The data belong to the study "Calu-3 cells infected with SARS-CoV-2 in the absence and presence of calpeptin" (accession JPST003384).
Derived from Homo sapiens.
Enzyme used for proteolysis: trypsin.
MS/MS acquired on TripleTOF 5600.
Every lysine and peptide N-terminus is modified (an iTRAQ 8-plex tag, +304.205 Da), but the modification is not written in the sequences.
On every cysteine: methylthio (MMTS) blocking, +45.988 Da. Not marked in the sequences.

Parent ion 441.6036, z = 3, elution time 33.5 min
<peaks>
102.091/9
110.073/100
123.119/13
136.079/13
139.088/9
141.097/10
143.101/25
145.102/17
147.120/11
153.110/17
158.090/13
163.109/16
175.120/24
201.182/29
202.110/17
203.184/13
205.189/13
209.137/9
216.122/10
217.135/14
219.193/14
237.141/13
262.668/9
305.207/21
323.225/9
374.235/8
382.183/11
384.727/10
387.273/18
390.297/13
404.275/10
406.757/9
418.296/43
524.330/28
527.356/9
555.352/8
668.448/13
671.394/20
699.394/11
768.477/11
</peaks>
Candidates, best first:
1. LHPFHVIR (high)
Chemical formula: C56[13C]7H99N18[15N]O12 | Precursor error: -2.7 ppm | Share of listed intensity explained: 44% | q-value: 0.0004 | Neutral mass: 1321.789 Da
Fragment matches:
- Imm-H, 110.07
- y1-NH3+, 158.09
- y1+, 175.12
- y4++, 262.67
- y6++, 384.73
- y3+, 387.27
- a1+, 390.30
- b1+, 418.30
- y4+, 524.33
- a2+, 527.36
- b2+, 555.35
- y5+, 671.39